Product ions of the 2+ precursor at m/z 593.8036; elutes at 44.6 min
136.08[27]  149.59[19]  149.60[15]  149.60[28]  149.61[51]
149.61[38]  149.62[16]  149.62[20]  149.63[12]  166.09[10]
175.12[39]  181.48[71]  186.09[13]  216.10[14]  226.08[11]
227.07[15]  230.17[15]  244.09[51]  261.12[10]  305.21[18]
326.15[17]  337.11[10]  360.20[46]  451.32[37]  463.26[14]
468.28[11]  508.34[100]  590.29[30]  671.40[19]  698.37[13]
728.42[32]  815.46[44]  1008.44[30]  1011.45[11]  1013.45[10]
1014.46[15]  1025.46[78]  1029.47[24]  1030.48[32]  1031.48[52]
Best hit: [TMTpro]-YETEGQR
How sure: 0.90
Molecular formula: C44[13C]7H80N12[15N]2O18
Calculated monoisotopic mass: 1185.5951 Da
Error: -2.0 ppm
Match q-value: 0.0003
Peak assignments: 136.08 -> imm Y, 175.12 -> y1, 305.21 -> whole tag, 360.20 -> y3, 468.28 -> b1, 590.29 -> y5, 698.37 -> b3

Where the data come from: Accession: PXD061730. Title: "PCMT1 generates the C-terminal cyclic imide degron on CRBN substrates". The study's record names Homo sapiens and Mus musculus. Sample conditions: run type: fraction series; material: hippocampus; tmt channels: wild type and Crbn knockout mice (4 each); fraction: 4. Protease used: trypsin. Spectra were acquired by HCD fragmentation; the instrument was Orbitrap Eclipse.